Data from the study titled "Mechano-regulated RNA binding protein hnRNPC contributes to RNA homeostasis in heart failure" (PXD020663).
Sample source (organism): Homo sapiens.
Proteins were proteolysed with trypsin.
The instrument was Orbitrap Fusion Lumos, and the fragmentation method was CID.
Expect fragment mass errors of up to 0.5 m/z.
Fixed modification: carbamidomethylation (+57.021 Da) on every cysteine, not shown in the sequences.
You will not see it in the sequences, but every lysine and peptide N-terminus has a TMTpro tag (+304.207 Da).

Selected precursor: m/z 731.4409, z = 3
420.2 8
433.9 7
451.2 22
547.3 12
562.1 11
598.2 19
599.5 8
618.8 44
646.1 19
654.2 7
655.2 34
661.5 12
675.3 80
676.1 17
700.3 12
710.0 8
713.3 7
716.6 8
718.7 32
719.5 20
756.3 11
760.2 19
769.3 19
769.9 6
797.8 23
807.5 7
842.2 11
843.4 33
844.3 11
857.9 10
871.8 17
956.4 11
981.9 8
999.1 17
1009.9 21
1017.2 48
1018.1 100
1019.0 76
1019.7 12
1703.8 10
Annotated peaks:
- 433.9: b2^2+
- 451.2: y1
- 562.1: b4^2+
- 598.2: y2
- 599.5: y8^2+
- 618.8: b5^2+
- 655.2: y3
- 675.3: b6^2+
- 710.0: b7-18^2+
- 718.7: b7^2+
- 756.3: y4
- 760.2: b8-18^2+
- 769.3: b8^2+
- 797.8: b9^2+
- 843.4: y5
- 844.3: y5 13C
- 871.8: b10^2+
- 956.4: y6
Potential peptides:
  KEEQLLSTGFK (very high)
Monoisotopic mass: 2191.3034 Da
Error: -1.2 ppm
Share of listed intensity explained: 48%
Cleavages seen: 9 of 10
Protein match: Titin (TTN, Q8WZ42)
Location: 3274-3284
Protein's organism: Homo sapiens
Observed mass: 2191.301 Da
Specificity: one end was not made by the enzyme
Stretches of unproven order: K1-E2